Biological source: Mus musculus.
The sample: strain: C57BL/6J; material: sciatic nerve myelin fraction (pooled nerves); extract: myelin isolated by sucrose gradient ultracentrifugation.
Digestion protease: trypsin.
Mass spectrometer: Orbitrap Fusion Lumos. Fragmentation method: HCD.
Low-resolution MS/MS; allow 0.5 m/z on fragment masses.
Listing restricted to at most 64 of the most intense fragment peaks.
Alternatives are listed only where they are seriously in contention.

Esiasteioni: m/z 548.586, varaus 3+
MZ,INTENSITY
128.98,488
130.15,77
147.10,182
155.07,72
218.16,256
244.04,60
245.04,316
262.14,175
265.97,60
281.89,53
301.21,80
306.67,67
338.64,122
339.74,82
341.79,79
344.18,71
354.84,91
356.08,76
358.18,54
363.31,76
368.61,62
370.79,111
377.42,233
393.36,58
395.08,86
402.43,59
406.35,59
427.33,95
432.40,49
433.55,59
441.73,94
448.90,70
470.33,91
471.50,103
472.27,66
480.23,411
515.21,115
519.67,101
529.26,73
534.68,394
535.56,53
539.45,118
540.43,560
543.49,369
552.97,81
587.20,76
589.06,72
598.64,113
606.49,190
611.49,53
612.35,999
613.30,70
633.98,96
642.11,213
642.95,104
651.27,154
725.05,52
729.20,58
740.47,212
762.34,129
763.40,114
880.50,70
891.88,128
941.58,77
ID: [+43.0058]-YHQSGHEGVSSAVDK
Confidence: 0.75
Assignments: [(147.10, "y1"), (262.14, "y2"), (432.40, "y4"), (606.49, "y6"), (762.34, "y8"), (515.21, "y10^2"), (543.49, "y11^2"), (651.27, "y13^2"), (480.23, "y14^3"), (377.42, "b6^2"), (441.73, "b7^2"), (470.33, "b8^2"), (519.67, "b9^2"), (128.98, "y1-H2O"), (244.04, "y2-H2O"), (245.04, "y2-NH3"), (740.47, "b14-H2O^2")]